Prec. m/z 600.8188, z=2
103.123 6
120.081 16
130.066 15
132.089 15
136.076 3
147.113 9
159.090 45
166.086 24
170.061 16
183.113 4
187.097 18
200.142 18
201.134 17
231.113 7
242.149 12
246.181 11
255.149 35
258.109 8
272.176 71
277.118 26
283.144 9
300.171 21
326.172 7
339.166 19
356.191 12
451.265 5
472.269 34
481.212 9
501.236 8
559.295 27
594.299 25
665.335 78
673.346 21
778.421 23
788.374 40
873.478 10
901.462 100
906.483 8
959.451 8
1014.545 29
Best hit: WLLDNSPEVK (secure, 99%)
Elemental formula: C55H85N13O17 | Calculated mass: 1199.6186 Da | Precursor mass error: +3.7 ppm | Bond coverage: 7 of 9 | Observed mass: 1199.623 Da | Order not shown by the fragments: N5-S6, P7-E8
Peak annotations:
103.123 6 unknown
120.081 16 unknown
130.066 15 unknown
132.089 15 unknown
136.076 3 unknown
147.113 9 y1
159.090 45 immonium W
166.086 24 unknown
170.061 16 unknown
183.113 4 unknown
187.097 18 unknown
200.142 18 unknown
201.134 17 unknown
231.113 7 unknown
242.149 12 unknown
246.181 11 y2
255.149 35 unknown
258.109 8 unknown
272.176 71 a2
277.118 26 unknown
283.144 9 unknown
300.171 21 b2
326.172 7 internal PEV
339.166 19 unknown
356.191 12 unknown
451.265 5 unknown
472.269 34 y4
481.212 9 unknown
501.236 8 unknown
559.295 27 unknown
594.299 25 unknown
665.335 78 unknown
673.346 21 y6
778.421 23 unknown
788.374 40 y7
873.478 10 unknown
901.462 100 y8
906.483 8 unknown
959.451 8 unknown
1014.545 29 y9

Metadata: The sample was digested using trypsin.